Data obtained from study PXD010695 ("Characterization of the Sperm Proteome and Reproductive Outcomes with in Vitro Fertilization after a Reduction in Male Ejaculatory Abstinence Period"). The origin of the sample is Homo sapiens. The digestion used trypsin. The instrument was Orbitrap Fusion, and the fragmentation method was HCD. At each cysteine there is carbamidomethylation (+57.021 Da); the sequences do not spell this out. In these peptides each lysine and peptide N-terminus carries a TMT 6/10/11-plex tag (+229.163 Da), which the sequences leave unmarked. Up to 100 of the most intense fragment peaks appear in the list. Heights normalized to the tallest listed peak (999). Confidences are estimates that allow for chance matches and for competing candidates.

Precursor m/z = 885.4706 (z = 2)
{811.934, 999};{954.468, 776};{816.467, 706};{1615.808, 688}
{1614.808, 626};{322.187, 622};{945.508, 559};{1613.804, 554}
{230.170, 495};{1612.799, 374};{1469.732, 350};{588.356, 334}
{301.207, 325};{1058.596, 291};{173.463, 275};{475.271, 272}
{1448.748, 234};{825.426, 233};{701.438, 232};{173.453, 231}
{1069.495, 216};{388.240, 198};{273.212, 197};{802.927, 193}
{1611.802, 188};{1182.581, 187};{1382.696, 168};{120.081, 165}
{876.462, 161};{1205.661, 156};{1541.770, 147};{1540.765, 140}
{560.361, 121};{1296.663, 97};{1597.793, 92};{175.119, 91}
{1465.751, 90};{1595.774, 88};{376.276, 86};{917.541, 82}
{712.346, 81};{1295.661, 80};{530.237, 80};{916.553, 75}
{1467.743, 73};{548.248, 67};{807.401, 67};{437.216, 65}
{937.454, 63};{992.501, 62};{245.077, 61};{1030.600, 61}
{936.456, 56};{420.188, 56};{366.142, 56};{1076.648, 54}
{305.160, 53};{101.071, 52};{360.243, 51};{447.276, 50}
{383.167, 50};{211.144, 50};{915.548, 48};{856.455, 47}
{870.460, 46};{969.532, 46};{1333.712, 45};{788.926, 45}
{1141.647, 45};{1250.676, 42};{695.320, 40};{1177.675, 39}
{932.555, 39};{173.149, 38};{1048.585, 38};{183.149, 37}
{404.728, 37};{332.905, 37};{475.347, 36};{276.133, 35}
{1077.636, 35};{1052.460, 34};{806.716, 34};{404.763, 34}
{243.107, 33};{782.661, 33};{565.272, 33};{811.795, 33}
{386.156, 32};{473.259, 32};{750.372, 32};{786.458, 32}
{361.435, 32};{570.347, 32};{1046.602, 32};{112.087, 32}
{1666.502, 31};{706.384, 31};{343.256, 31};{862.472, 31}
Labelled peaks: 322.19 = y2, 437.22 = y3, 565.27 = y4, 712.35 = y5, 825.43 = y6, 954.47 = y7, 1069.50 = y8, 1182.58 = y9, 1295.66 = y10, 1382.70 = y11, 1469.73 = y12, 301.21 = b1, 388.24 = b2, 475.27 = b3, 588.36 = b4, 701.44 = b5, 816.47 = b6, 945.51 = b7, 1058.60 = b8, 1205.66 = b9, 1333.71 = b10, 1448.75 = b11, 802.93 = b12++, 305.16 = y2-NH3, 420.19 = y3-NH3, 548.25 = y4-NH3, 695.32 = y5-NH3, 936.46 = y7-H2O, 1052.46 = y8-NH3, 570.35 = b4-H2O, 273.21 = a1, 360.24 = a2, 447.28 = a3, 560.36 = a4, 1030.60 = a8, 1177.68 = a9, 876.46 = parent-H2O++, 245.08 = int(DE), 276.13 = int(FQ), 101.07 = immonium Q, 112.09 = immonium R-NH3, 120.08 = immonium F, 230.17 = intact tag, 937.45 = y7-H2O isotope, 1296.66 = y10 isotope
Peptide matches:
#1 ASSIIDELFQDRF - 0.99
Chemical formula: C77[13C]4H125N18[15N]O25; Mass error: +3.8 ppm; Intensity explained: 57%; Cleavages seen: 12 of 12; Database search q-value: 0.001; Specificity: one end was not made by the enzyme